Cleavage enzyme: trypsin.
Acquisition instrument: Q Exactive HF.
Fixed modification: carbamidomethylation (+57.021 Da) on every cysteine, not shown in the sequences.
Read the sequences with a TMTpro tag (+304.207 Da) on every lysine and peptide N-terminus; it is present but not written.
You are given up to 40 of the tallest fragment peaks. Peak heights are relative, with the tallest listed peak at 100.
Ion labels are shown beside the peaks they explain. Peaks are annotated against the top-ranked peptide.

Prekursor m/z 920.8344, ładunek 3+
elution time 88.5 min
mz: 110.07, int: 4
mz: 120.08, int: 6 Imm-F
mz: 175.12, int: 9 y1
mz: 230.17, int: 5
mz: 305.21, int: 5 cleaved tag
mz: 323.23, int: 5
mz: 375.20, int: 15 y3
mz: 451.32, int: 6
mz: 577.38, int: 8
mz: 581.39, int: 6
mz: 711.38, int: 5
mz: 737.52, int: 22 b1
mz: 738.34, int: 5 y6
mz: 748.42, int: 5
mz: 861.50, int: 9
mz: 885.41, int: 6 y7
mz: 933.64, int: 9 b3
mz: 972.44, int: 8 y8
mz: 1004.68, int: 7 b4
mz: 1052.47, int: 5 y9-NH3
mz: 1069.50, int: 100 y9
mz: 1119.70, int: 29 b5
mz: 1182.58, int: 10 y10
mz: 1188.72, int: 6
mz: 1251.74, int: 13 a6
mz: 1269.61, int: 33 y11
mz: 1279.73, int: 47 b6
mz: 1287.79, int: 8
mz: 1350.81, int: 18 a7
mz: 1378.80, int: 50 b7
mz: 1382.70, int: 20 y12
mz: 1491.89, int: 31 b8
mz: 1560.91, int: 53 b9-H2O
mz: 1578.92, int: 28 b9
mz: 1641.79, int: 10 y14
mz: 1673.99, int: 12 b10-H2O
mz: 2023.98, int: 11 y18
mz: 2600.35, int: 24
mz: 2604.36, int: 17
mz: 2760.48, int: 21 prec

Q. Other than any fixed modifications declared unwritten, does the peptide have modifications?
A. No modification to report.

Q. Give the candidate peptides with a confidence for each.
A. KPVADCVISIPSFFTDAER
Assignment confidence: confident, 99%

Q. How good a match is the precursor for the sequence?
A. The theoretical value, m/z 920.8344, yields a relative error of 0.0 ppm.